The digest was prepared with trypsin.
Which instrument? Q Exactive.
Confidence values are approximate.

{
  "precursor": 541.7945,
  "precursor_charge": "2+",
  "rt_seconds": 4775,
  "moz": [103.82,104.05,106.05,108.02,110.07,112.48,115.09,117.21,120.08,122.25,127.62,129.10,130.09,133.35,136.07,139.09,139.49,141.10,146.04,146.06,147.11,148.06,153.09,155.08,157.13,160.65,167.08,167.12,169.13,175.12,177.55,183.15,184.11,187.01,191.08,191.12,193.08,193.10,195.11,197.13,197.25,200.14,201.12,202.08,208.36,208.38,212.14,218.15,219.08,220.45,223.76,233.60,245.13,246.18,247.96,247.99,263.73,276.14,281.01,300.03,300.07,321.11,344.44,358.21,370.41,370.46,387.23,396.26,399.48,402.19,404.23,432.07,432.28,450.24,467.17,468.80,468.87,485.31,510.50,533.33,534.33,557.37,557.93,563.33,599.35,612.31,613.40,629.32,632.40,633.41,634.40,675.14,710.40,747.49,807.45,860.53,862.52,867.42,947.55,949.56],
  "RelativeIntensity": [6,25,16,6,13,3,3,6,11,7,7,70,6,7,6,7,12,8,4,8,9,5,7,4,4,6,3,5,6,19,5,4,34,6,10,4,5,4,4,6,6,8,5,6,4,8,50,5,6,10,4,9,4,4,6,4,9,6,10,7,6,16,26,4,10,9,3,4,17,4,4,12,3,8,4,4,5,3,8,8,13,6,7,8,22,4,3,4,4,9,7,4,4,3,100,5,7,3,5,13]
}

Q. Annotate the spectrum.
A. 175.12 y_1 +R; 450.24 y_4 +FGA; 563.33 y_5 +I; 710.40 y_6 +F; 807.45 y_7 +P; 404.23 y_7++; 276.14 b_2 +M(ox)K; 212.14 b_2-CH4SO; 104.05 M immonium; 120.08 F immonium

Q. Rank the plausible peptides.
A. {"M(ox)KPFIFGAR": "firm, 99%"}

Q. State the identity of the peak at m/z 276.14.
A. mz=276.14; ion=b_2; description=the first 2 residues (MK), charge 1+